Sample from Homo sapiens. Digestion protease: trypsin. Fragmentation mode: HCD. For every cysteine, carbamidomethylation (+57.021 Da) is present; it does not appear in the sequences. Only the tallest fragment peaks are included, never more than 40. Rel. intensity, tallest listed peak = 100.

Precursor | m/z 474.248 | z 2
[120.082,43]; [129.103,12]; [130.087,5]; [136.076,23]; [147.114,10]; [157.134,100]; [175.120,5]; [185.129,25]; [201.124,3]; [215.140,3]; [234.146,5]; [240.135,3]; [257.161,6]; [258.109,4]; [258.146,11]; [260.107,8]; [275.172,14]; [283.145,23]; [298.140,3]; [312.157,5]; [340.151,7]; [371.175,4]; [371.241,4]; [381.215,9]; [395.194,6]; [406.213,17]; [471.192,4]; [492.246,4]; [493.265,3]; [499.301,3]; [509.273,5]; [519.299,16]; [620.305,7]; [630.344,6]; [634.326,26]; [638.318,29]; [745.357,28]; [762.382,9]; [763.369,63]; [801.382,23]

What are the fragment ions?
129.103 y1-H2O, 130.087 y1-NH3, 147.114 y1, 157.134 a2, 185.129 b2, 257.161 y2-H2O, 258.146 y2-NH3, 260.107 int MQ, 275.172 y2, 406.213 y3, 519.299 y4, 634.326 y5, 745.357 y6-H2O, 763.369 y6, 801.382 b7

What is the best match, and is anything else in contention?
AIEN[Deamidated]LMQK
Confidence: 99%
Not ruled out: none in contention